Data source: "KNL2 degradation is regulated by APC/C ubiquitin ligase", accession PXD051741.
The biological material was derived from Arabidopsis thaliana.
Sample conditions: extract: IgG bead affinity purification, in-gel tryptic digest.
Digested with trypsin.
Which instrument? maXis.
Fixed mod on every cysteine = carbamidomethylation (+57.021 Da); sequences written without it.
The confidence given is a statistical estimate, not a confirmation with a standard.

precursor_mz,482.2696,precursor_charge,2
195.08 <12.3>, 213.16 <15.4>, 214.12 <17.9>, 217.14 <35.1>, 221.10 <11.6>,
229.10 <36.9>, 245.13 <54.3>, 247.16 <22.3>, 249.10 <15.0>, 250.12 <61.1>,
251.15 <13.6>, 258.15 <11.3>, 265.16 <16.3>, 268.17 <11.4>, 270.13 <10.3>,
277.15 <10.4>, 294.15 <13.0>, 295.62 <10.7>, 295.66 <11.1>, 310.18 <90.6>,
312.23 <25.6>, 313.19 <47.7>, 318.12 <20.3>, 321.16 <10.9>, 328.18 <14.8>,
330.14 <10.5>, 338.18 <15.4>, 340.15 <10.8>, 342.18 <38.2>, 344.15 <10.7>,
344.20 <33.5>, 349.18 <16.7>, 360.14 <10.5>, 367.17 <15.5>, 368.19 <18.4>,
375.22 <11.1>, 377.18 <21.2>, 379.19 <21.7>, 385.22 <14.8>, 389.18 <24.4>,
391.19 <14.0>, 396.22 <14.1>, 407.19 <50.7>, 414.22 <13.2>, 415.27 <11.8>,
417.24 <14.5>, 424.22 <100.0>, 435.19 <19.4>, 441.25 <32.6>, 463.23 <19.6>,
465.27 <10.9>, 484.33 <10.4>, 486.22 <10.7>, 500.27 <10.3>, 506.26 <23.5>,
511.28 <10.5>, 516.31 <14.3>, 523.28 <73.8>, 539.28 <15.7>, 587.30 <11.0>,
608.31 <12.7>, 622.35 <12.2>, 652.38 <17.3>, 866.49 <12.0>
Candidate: PMIVVNYK (high)
Modified residues: none
Elemental formula: C45H74N10O11S
Calculated mass: 962.5259 Da
Precursor mass error: -1.3 ppm
Intensity explained: 42%
Bond coverage: 5 of 7
Protein: Heat shock 70 kDa protein 3 (HSP70-3, O65719)
Residues: 105-112
Order taken from the database: P1-M2, Y7-K8
Fragment assignments: 229.10: b2, 310.18: y2, 312.23: internal IVV, 313.19: internal VVN, 342.18: b3, 344.20: internal MIV, 377.18: internal VNY, 407.19: y3-NH3, 424.22: y3, 441.25: b4, 506.26: y4-NH3, 523.28: y4, 622.35: y5